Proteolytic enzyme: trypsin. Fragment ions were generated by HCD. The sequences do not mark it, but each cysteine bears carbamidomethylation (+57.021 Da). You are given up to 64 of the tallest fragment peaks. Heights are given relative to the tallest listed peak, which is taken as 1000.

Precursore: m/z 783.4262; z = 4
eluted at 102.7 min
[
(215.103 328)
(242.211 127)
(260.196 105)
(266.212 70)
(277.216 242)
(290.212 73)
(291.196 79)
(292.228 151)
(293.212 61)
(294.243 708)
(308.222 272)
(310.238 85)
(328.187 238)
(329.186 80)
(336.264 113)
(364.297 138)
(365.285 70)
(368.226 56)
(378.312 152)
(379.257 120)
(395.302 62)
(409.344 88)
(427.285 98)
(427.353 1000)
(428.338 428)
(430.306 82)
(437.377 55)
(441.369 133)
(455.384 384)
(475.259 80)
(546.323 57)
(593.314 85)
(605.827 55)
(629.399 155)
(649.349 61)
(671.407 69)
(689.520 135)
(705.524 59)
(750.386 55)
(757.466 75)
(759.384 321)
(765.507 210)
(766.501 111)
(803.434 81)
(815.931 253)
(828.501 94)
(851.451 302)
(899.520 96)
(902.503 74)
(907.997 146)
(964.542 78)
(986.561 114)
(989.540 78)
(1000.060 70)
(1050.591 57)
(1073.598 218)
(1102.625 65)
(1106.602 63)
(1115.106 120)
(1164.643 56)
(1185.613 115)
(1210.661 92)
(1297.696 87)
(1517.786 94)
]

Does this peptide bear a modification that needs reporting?
Nope.

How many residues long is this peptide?
Peptide length = 30 residues.

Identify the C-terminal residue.
Lysine, written K.

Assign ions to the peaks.
260.196 y2 +IK | 430.306 y4 +GI | 629.399 y6 +AQ | 757.466 y7 +Q | 828.501 y8 +A | 899.520 y9 +A | 986.561 y10 +S | 1073.598 y11 +S | 1210.661 y12 +H | 605.827 y12++ | 1297.696 y13 +S | 649.349 y13++ | 1517.786 y15 +GY | 759.384 y15++ | 815.931 y16++ +L | 851.451 y17++ +A | 907.997 y18++ +L | 964.542 y19++ +L | 1000.060 y20++ +A | 1050.591 y21++ +T | 1115.106 y22++ +E | 1164.643 y23++ +V | 215.103 b2 +DV | 328.187 b3 +L | 475.259 b4 +F | 803.434 b7 +SQL | 902.503 b8 +V | 750.386 y15-H2O++ | 1106.602 y22-NH3++ | 1185.613 b11-H2O | 329.186 SQL internal

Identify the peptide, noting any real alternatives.
DVLFSQLVETALLALGYSHSSAAQAQGIIK, 99%

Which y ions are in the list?
y2, y4, y6, y7, y8, y9, y10, y11, y12, y13, y15, y16, y17, y18, y19, y20, y21, y22 and y23.

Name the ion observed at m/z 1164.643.
m/z 1164.643 is due to y23++, that is, the last 23 residues (VETALLALGYSHSSAAQAQGIIK), charge 2+.

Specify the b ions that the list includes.
b2, b3, b4, b7 and b8.